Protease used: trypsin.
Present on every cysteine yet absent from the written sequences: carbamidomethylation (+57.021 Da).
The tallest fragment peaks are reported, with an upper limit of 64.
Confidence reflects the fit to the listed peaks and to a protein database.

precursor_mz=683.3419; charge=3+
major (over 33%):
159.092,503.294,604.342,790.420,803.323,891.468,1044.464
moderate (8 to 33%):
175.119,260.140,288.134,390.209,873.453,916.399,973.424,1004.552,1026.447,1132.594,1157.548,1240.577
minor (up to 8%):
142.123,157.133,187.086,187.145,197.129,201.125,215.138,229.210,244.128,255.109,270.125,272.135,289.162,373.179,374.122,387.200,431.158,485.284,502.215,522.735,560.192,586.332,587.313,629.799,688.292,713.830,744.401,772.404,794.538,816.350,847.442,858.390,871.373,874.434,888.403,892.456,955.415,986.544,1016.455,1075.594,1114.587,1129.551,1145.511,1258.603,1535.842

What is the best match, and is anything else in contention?
  KDEEWDIGAITWTLTNR (prob. 0.99)

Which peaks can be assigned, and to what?
W immonium = 159.092, y1 = 175.119, internal IT-CO = 187.145, internal IT-H2O = 197.129, internal IT = 215.138, b2 = 244.128, internal TW-CO = 260.140, internal TW-H2O = 270.125, y2-NH3 = 272.135, internal TW = 288.134, y2 = 289.162, y3-NH3 = 373.179, internal DEE = 374.122, y6-NH3++ = 387.200, y3 = 390.209, internal EWD = 431.158, y4-H2O = 485.284, b4 = 502.215, y4 = 503.294, b9++ = 522.735, y5-H2O = 586.332, y5-NH3 = 587.313, y5 = 604.342, b11++ = 629.799, b5 = 688.292, b12-H2O++ = 713.830, y6-H2O = 772.404, y6 = 790.420, b6 = 803.323, y7-H2O = 873.453, y7-NH3 = 874.434, y7 = 891.468, b7 = 916.399, b8-H2O = 955.415, b8 = 973.424, y8-H2O = 986.544, y8 = 1004.552, b9-H2O = 1026.447, b9 = 1044.464, y9 = 1075.594, a10 = 1129.551, b10 = 1157.548, b11-H2O = 1240.577, b11 = 1258.603

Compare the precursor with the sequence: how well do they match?
By calculation the m/z is 683.3410, which means an error of +1.4 ppm.